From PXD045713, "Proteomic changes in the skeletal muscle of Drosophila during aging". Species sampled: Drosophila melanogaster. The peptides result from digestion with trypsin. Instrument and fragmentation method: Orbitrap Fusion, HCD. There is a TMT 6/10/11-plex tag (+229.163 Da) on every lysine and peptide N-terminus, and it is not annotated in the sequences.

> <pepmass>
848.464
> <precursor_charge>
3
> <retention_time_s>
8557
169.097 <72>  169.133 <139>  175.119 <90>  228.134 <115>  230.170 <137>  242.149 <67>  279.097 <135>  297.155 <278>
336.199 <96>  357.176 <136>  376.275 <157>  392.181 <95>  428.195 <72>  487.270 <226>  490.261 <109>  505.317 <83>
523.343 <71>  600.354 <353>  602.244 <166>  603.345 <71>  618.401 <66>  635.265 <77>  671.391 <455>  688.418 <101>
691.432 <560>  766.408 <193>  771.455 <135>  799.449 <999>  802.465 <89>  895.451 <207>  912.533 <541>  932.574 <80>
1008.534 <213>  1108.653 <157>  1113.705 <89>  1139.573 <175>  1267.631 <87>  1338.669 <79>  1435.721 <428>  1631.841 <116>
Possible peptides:
1. EQLAQLPVPAQMLEYLSVER: 99%
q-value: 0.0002; Protein's organism: Drosophila melanogaster
Identified fragments: 175.119 -> y1 +R, 490.261 -> y4 +SVE, 603.345 -> y5 +L, 766.408 -> y6 +Y, 895.451 -> y7 +E, 1008.534 -> y8 +L, 1139.573 -> y9 +M, 1267.631 -> y10 +Q, 1338.669 -> y11 +A, 1435.721 -> y12 +P, 1631.841 -> y14 +PV, 487.270 -> b2 +EQ, 600.354 -> b3 +L, 671.391 -> b4 +A, 799.449 -> b5 +Q, 912.533 -> b6 +L, 1108.653 -> b8 +PV, 771.455 -> a5, 169.097 -> internal PA, 242.149 -> internal QL, 297.155 -> internal PAQ, 428.195 -> internal PAQM, 230.170 -> cleaved tag